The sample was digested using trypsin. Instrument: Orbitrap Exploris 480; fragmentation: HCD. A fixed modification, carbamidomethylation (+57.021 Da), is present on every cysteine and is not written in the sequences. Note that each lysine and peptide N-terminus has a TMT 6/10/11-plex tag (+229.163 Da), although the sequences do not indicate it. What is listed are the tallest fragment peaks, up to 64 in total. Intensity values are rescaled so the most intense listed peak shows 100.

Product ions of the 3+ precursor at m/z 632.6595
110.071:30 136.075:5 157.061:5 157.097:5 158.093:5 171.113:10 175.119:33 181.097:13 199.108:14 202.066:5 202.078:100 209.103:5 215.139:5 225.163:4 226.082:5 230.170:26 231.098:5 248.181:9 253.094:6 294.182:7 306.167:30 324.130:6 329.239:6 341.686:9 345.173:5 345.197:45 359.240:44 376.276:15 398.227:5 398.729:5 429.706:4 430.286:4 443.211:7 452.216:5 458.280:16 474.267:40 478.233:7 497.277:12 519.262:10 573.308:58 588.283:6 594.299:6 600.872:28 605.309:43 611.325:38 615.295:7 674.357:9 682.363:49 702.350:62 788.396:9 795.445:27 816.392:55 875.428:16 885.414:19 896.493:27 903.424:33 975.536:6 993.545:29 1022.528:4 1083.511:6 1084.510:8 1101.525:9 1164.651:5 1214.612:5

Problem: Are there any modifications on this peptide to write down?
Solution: Yes. The peptide carries the following: deamidation on N12.

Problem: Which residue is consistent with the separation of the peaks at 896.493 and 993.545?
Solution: The match is proline (P): gap 97.052, residue mass 97.053.

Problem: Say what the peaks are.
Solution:
110.071,imm(H)
158.093,y1-NH3
171.113,int PT-CO
175.119,y1
181.097,int PT-H2O
199.108,int PT
209.103,int AH
215.139,int TL
230.170,cleaved tag
253.094,int HN(+0.98)
306.167,y5²⁺
324.130,int AHN(+0.98)
341.686,y6²⁺
345.197,b1
359.240,y3
398.227,y7²⁺
430.286,a2
458.280,b2
474.267,y4
497.277,y9²⁺
573.308,b3
594.299,y5-NH3
611.325,y5
674.357,a4
682.363,y6
702.350,b4
788.396,a5
795.445,y7
816.392,b5
875.428,a6
885.414,b6-H2O
896.493,y8
903.424,b6
975.536,y9-H2O
993.545,y9
1083.511,b8-H2O
1084.510,b8-H2O iso1
1101.525,b8
1214.612,b9

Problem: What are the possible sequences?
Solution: DLDENSPTLAHN(+0.98)AIR, probability 99%

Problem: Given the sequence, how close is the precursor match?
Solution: Compared with the calculated m/z (632.6602), the error amounts to -1.1 ppm.

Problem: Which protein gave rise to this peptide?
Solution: Phosphoribosylformylglycinamidine synthase (EG352_06230, A0AAD0YUH5, Chryseobacterium indologenes), residues 1092 to 1106 (not unique: other genes encoding it, 5).

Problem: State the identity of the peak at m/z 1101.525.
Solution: The annotation at m/z 1101.525 is b8, which stands for the first 8 residues (DLDENSPT), charge 1+.

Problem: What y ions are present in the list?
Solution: y1, y3, y4, y5, y6, y7, y8 and y9.